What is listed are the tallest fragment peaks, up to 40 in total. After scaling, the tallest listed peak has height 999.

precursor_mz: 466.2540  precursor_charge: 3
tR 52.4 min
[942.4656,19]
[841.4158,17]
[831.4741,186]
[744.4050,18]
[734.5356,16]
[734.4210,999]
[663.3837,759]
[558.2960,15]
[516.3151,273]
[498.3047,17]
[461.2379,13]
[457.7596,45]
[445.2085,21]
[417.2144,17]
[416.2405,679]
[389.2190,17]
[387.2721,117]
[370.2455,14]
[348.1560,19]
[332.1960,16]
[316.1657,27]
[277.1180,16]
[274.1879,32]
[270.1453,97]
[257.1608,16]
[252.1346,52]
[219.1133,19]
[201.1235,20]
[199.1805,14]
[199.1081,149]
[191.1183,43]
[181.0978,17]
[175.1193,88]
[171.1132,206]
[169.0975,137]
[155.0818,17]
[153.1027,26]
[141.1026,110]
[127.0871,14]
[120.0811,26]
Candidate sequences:
* ILDITSEAELHR - 90%
Modified residues: none
Chemical formula: C60H101N17O21
Calculated mass: 1395.7358 Da
Error: +3.1 ppm
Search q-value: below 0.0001
Precursor neutral mass: 1395.740 Da
Order not shown by the fragments: I1-I4, S6-H11
Explained peaks: 175.12: y1; 841.42: y7; 942.47: y8; 199.18: a2
Apparently also in the isolation window: TPAFELVR [z=2] - 199.11: b2; 270.15: b3; 274.19: y2; 387.27: y3; 417.21: b4; 516.32: y4; 663.38: y5; 734.42: y6; 831.47: y7

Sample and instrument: Source organism: Moorella thermoacetica ATCC 39073. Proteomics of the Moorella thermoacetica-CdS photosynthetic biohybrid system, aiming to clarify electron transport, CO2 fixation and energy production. Sample conditions: strain: ATCC 39073. Digestion enzyme: trypsin. MS2 spectra: HCD, acquired on Orbitrap Fusion Lumos.